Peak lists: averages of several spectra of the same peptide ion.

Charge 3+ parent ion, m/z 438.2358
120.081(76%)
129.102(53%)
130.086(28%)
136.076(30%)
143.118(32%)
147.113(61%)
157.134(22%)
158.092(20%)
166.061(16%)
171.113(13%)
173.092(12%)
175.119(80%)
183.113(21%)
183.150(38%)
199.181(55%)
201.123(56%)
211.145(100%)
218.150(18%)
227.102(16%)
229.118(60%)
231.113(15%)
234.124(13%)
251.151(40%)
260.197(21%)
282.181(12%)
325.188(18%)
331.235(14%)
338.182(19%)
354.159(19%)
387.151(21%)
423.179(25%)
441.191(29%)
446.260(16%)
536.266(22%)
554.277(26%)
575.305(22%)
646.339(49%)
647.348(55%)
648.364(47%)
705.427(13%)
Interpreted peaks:
y1	147.113
y1-H2O	129.102
y6	646.339
b2	251.151
b4	441.191
y1-NH3	130.086
b5	554.277
b4-H2O	423.179
y5	575.305
b5-H2O	536.266
internal AEDA	387.151
y2	260.197
b3	354.159
y4	446.260
y3	331.235
Proposed peptide: IHCSILAEDAIK
Confidence: confident, 99%
Competing matches: none
Mods: none
Formula: C57H97N15O18S
Calculated mass: 1311.6857 Da
Bond coverage: 10 of 11

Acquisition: Organism of origin: Escherichia coli. The data were collected using HCD fragmentation.